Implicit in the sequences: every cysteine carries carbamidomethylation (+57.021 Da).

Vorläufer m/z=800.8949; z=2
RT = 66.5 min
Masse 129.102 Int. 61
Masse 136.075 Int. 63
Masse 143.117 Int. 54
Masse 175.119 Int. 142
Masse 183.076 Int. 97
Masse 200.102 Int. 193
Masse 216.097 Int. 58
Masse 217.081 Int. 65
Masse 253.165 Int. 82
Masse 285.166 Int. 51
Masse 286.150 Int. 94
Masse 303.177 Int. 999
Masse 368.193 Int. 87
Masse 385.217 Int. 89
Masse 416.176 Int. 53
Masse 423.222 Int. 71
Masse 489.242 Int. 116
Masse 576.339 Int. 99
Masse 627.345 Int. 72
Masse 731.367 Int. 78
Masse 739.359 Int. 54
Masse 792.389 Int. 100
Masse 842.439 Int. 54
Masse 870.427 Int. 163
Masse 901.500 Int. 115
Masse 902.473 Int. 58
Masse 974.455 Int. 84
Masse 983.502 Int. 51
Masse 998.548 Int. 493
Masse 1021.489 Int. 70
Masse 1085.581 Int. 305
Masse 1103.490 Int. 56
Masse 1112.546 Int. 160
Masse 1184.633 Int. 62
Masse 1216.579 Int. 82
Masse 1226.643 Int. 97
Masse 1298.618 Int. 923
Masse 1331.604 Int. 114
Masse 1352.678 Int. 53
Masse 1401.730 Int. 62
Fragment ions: 175.12 y1 | 253.17 b2-NH3 | 285.17 y2-H2O | 286.15 y2-NH3 | 303.18 y2 | 368.19 b3-NH3 | 385.22 b3 | 489.24 y4 | 627.35 b5 | 731.37 y6 | 792.39 precursor-NH3(2+) | 842.44 a7 | 870.43 b7 | 974.46 y8 | 983.50 b8 | 1103.49 y9 | 1112.55 b9 | 1216.58 y10 | 1298.62 b11 | 1331.60 y11
Call: IRDLENELEADQR [fairly high]
Modified residues: none | Molecular formula: C65H109N21O26 | Precursor error: -6.3 ppm | Explained intensity: 62% | Backbone bonds with an ion: 9 of 12 | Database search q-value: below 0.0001 | Protein's organism: Mytilus edulis | Order taken from the database: I1-R2, N6-E7, A10-D11

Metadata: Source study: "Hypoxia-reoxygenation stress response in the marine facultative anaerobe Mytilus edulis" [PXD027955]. Sample organism: Mytilus edulis. Recorded for this sample: material: digestive gland mitochondria; extract: phosphoprotein enrichment; treatment: hypoxia-reoxygenation (10 min anoxia, 15 min reoxygenation). The peptides result from digestion with trypsin. MS/MS acquired on Q Exactive.